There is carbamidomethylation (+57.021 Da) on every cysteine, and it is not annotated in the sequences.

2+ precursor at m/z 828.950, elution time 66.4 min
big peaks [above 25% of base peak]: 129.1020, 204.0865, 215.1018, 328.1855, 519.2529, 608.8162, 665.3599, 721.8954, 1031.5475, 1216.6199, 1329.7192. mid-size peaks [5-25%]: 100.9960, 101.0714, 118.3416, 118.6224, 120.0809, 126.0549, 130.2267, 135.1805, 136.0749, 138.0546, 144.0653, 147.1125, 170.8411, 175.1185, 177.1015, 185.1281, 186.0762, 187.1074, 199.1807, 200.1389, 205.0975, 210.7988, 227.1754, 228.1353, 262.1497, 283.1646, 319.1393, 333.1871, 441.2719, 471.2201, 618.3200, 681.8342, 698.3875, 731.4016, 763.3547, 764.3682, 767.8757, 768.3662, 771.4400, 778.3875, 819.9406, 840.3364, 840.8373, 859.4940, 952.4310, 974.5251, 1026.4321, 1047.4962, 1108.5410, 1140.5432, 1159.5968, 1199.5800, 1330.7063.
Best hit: DVIIGQGDKLVGEASR (high, 99%)
PTMs: none | Elemental formula: C70H121N21O25 | Theoretical neutral mass: 1655.8842 Da | Precursor neutral mass: 1655.885 Da | Residues the ladder does not order: G12-E13
Annotation: 101.0714 -> immonium Q | 175.1185 -> y1 | 187.1074 -> a2 | 199.1807 -> internal II-CO | 215.1018 -> b2 | 227.1754 -> internal II | 262.1497 -> y2 | 328.1855 -> b3 | 333.1871 -> y3 | 441.2719 -> b4 | 519.2529 -> y5 | 608.8162 -> y12++ | 618.3200 -> y6 | 665.3599 -> y13++ | 698.3875 -> b14++ | 721.8954 -> y14++ | 731.4016 -> y7 | 771.4400 -> y15++ | 819.9406 -> precursor-H2O++ | 859.4940 -> y8 | 974.5251 -> y9 | 1031.5475 -> y10 | 1159.5968 -> y11 | 1199.5800 -> y12-NH3 | 1216.6199 -> y12 | 1329.7192 -> y13

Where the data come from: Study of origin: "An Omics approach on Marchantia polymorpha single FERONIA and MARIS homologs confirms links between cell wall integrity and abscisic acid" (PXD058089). Organism: Marchantia polymorpha. Experimental condition: run type: fraction series; material: thallus with rhizoids; pooled conditions: Tak-1, Tak-2, Mpfer-1, Mpmri-1; extract: strong cation exchange fractionation; fraction: SCX fraction 6. Digestion enzyme: trypsin. Fragmentation: HCD; instrument: Q Exactive Plus.